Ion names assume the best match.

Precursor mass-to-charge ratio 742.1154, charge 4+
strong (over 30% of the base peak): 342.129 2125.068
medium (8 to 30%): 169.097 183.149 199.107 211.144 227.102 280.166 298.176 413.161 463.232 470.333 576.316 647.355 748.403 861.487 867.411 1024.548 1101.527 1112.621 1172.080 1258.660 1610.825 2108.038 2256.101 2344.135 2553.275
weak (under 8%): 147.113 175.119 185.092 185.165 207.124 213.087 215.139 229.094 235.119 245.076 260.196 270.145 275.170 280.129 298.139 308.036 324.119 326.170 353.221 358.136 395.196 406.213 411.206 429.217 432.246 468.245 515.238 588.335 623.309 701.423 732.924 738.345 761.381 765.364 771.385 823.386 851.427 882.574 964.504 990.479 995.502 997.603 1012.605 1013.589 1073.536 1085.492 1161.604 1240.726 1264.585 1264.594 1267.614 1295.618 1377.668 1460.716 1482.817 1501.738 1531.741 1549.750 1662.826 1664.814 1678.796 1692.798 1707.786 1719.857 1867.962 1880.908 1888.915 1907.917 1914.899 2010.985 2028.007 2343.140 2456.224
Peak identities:
  147.113 y1 +K
  275.170 y3 +GA
  406.213 y4 +M
  463.232 y5 +G
  576.316 y6 +I
  647.355 y7 +A
  748.403 y8 +T
  861.487 y9 +L
  1024.548 y10 +Y
  1161.604 y11 +H
  1258.660 y12 +P
  1610.825 y16
  1867.962 y18 +TR
  2028.007 y19 +C(cam)
  2125.068 y20 +P
  2256.101 y21 +M
  2343.140 y22 +S
  1172.080 y22++
  2456.224 y23 +L
  2553.275 y24 +P
  169.097 b2 +AP
  298.139 b3 +E
  413.161 b4 +D
  623.309 b6 +PL
  1707.786 b16
  2010.985 y19-NH3
  2108.038 y20-NH3
  280.129 b3-H2O
  270.145 a3
  183.149 int(PL-CO)
  185.092 int(PS)
  199.107 int(PE-CO)
  207.124 int(PH-CO)
  211.144 int(PL)
  213.087 int(DP)
  215.139 int(LT)
  227.102 int(PE)
  235.119 int(PH)
  245.076 int(ED)
  280.166 int(PLS-H2O)
  298.176 int(PLS)
  324.119 int(PED-H2O)
  326.170 int(DPL)
  342.129 int(PED)
  429.217 int(PLSM)
  515.238 int(PC(cam)TR)
Possible peptides:
  APEDPLSMPC(cam)TRPPSAPHYLTAIGMGAK - 99%
Modified residues: carbamidomethylation on C10
Formula: C129H205N35O39S3
Monoisotopic mass: 2964.4296 Da
Bond coverage: 21 of 27

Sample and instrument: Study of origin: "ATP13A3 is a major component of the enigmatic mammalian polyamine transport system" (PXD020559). The material is from Cricetulus griseus. The study asks why mutant Chinese hamster ovary cells (CHO-MG) take up less polyamine and resist the polyamine synthesis inhibitor MGBG. Label-free membrane proteomics compared four biological replicates each of wild-type CHO and CHO-MG cells, alongside genome sequencing and knockdown or complementation of ATP13A3. Sample conditions: strain: CHO cells; material: cells; extract: membrane fraction. The digesting enzyme was trypsin. Which instrument? Q Exactive HF. Note that fragments of known charge are reported as if singly charged.